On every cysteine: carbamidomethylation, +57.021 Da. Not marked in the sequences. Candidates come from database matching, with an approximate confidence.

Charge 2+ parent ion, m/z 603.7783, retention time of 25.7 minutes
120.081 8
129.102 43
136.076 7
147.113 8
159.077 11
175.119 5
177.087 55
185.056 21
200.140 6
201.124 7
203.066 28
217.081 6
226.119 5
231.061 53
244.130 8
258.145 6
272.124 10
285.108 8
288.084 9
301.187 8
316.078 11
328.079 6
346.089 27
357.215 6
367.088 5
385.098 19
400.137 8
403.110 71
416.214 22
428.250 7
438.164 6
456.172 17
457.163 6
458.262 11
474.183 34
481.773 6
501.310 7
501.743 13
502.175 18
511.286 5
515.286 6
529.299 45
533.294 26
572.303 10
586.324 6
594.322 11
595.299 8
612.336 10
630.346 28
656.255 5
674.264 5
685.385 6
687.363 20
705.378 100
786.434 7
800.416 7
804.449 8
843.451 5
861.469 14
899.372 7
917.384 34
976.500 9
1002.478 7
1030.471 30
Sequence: DDDGVTAKDLTG
Assignment confidence: confident, 99%
Error: +0.7 ppm; Explained intensity: 69%; Cleavages seen: 7 of 11; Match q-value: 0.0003; Measured neutral mass: 1205.542 Da; Specificity: one end was not made by the enzyme; Order taken from the database: T6-A7, K8-D9, T11-G12
Labelled peaks:
* 159.077 = y2-H2O+
* 177.087 = y2+
* 200.140 = int(AK)
* 201.124 = int(VT)
* 203.066 = a2+
* 231.061 = b2+
* 244.130 = int(KD)
* 258.145 = int(GVT)
* 272.124 = int(DGV)
* 288.084 = int(DDG)
* 301.187 = int(TAK)
* 328.079 = b3-H2O+
* 346.089 = b3+
* 357.215 = int(KDL)
* 385.098 = b4-H2O+
* 403.110 = b4+
* 416.214 = int(TAKD)
* 428.250 = int(AKDL)
* 458.262 = int(KDLT)
* 474.183 = a5+
* 502.175 = b5+
* 515.286 = y5-H2O+
* 533.294 = y5+
* 586.324 = y6-H2O+
* 656.255 = b7-H2O+
* 674.264 = b7+
* 687.363 = y7-H2O+
* 705.378 = y7+
* 786.434 = y8-H2O+
* 804.449 = y8+
* 843.451 = y9-H2O+
* 861.469 = y9+
* 899.372 = b9-H2O+
* 917.384 = b9+
* 976.500 = y10+
* 1002.478 = a10+
* 1030.471 = b10+

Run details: Sample details: run type: standard; material: synthetic tryptic peptide pool. Fragmentation: HCD; instrument: Orbitrap Fusion ETD. The sample consists of synthetic peptides.